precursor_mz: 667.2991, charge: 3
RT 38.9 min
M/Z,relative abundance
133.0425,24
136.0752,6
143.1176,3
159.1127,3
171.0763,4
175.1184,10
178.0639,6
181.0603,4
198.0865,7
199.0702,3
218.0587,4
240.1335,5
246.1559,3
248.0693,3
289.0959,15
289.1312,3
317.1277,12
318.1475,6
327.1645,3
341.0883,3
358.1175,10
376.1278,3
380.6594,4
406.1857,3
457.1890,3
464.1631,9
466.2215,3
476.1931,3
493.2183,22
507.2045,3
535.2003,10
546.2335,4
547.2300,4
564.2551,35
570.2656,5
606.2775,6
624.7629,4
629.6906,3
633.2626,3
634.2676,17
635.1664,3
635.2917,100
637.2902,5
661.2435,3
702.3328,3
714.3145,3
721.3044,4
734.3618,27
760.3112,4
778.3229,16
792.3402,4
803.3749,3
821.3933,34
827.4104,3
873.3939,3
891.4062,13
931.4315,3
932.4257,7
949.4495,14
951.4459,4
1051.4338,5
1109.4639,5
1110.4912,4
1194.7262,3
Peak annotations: 133.0425 [a_1], 175.1184 [y_1], 218.0587 [b_2], 246.1559 [y_2], 248.0693 [SC(+57.02) internal], 289.0959 [C(+57.02)Q internal], 289.1312 [a_3], 317.1277 [b_3], 318.1475 [y_6^2], 358.1175 [C(+57.02)QS-H2O internal], 376.1278 [C(+57.02)QS internal], 406.1857 [y_3], 464.1631 [b_4], 466.2215 [y_9-H2O^2], 476.1931 [y_4-NH3], 493.2183 [y_4], 507.2045 [a_5], 535.2003 [b_5], 546.2335 [y_10-H2O^2], 547.2300 [y_5-NH3], 564.2551 [y_5], 570.2656 [b_6-CH4SO], 606.2775 [a_6], 634.2676 [b_6], 635.2917 [y_6], 721.3044 [b_7], 734.3618 [y_7], 760.3112 [b_8-H2O], 778.3229 [b_8], 803.3749 [y_8-H2O], 821.3933 [y_8], 827.4104 [b_9-CH4SO], 873.3939 [b_9-H2O], 891.4062 [b_9], 931.4315 [y_9-H2O], 932.4257 [y_9-NH3], 949.4495 [y_9], 1051.4338 [b_10]
Likeliest peptide: C(+57.02)GVM(+15.99)AVSGLC(+57.02)QSVAASC(+57.02)AR (near certain)
Modifications: carbamidomethylation on C1, oxidation on M4, carbamidomethylation on C10 and carbamidomethylation on C17; Molecular formula: C77H134N26O28S4; Share of listed intensity explained: 82%; Cleavages seen: 17 of 18; Precursor neutral mass: 1998.875 Da

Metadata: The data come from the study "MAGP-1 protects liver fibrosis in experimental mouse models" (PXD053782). The material is from Mus musculus. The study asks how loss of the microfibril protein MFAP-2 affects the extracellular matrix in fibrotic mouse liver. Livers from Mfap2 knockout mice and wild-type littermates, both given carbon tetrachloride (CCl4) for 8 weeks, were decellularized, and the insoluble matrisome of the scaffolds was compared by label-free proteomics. Digestion: trypsin. MS/MS on LTQ Orbitrap Elite, fragmentation by HCD.